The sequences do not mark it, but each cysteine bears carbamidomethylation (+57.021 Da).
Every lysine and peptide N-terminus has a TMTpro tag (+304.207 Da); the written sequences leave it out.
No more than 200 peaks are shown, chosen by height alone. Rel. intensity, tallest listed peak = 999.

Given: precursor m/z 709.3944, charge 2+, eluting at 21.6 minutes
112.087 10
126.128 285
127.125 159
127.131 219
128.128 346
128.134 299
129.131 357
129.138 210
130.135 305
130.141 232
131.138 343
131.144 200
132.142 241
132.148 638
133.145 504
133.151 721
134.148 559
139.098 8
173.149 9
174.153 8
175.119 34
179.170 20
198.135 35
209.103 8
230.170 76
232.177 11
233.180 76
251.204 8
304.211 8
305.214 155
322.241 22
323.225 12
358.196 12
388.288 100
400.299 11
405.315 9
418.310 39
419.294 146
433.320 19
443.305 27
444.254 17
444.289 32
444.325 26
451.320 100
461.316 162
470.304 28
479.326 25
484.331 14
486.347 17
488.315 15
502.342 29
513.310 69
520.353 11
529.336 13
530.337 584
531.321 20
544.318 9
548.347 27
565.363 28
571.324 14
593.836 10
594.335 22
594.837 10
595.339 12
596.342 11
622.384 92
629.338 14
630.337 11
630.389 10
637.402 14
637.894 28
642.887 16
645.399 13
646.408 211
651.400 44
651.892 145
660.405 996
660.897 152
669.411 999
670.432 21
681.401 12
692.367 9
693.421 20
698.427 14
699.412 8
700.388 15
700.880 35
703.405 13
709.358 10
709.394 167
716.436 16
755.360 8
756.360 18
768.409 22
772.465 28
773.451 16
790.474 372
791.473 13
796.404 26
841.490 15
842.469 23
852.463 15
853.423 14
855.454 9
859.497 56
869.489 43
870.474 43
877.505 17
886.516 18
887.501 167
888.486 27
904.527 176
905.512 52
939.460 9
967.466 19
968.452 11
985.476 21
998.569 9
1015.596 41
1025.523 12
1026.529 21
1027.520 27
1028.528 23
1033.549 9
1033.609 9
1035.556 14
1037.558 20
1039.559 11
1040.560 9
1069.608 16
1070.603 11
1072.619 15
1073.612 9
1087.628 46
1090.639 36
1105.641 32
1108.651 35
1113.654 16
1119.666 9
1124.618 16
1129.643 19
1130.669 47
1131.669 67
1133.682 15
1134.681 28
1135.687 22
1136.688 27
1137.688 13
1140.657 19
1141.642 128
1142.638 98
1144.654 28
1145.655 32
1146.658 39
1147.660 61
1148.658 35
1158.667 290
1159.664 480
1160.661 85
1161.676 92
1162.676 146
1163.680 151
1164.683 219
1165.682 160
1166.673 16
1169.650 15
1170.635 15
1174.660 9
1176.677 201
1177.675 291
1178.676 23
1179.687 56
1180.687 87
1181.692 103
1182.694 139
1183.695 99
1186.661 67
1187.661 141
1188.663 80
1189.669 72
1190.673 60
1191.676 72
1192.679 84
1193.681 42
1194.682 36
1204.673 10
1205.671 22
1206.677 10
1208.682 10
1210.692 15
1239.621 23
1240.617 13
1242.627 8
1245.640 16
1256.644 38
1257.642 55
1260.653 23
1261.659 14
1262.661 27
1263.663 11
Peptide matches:
1. RS[+79.9663]PAGNK 99%
Calculated mass: 1416.7736 Da | Cleavages seen: 6 of 6 | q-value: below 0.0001 | Observed mass: 1416.774 Da | Residues the ladder does not order: none
Peak identities:
* 451.320 = y1
* 565.363 = y2
* 622.384 = y3
* 693.421 = y4
* 790.474 = y5
* 461.316 = b1
* 796.404 = b4
* 853.423 = b5
* 967.466 = b6
* 773.451 = y5-NH3
* 859.497 = y6-H3PO4
* 939.460 = y6-H2O
* 530.337 = b2-H3PO4
* 698.427 = b4-H3PO4
* 869.489 = b6-H3PO4
* 433.320 = a1
* 768.409 = a4
* 660.405 = parent-H3PO4^2
* 700.388 = parent-H2O^2
* 700.880 = parent-NH3^2
* 709.394 = parent^2
* 112.087 = Imm-R-NH3
* 305.214 = tag ion
* 126.128 = reporter ion
* 127.125 = reporter ion
* 127.131 = reporter ion
* 128.128 = reporter ion
* 128.134 = reporter ion
* 129.131 = reporter ion
* 129.138 = reporter ion
* 130.135 = reporter ion
* 130.141 = reporter ion
* 131.138 = reporter ion
* 131.144 = reporter ion
* 132.142 = reporter ion
* 132.148 = reporter ion
* 133.145 = reporter ion
* 133.151 = reporter ion
* 134.148 = reporter ion
* 791.473 = y5+i

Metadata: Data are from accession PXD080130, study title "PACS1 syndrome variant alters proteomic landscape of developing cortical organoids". Sampled organism(s): Homo sapiens. Protease: trypsin. How were the spectra acquired? On Orbitrap Fusion Lumos, using HCD.